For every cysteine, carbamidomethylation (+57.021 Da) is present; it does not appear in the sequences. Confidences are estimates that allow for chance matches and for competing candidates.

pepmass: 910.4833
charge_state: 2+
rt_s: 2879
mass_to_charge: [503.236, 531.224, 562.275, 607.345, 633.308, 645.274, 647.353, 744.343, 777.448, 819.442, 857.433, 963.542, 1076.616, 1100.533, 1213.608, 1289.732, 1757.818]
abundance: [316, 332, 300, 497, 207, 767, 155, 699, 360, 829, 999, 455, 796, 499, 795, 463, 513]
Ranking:
  [Gln->pyro-Glu]-QAPGGHNVIWGLFEALK 0.99
Chemical formula: C86H126N22O22; Calculated monoisotopic mass: 1818.9417 Da; Mass error: +5.7 ppm; Cleavages seen: 8 of 16; Precursor neutral mass: 1818.952 Da; Residues the ladder does not order: Q1-A2, P3-H6, F13-K17
Marked peaks: a6 at 503.24; b6 at 531.22; int(PGGHNV) at 562.28; y5 at 607.35; b7 at 645.27; b8 at 744.34; y7 at 777.45; y15++ at 819.44; b9 at 857.43; y8 at 963.54; y9 at 1076.62; b11 at 1100.53; b12 at 1213.61; y11 at 1289.73

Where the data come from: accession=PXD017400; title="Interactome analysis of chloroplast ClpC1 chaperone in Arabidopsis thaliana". Material from Arabidopsis thaliana was analysed. Strep-Tactin XT affinity purification, SDS-PAGE, 6 gel slices per lane, in-gel trypsin digestion, nanoLC C18 100 min gradient, Q Exactive data-dependent MS/MS. Conditions of this sample: material: rosette leaf, StrepTactin affinity eluate. Enzyme used for proteolysis: trypsin. The mass spectrometer used for acquisition was Q Exactive.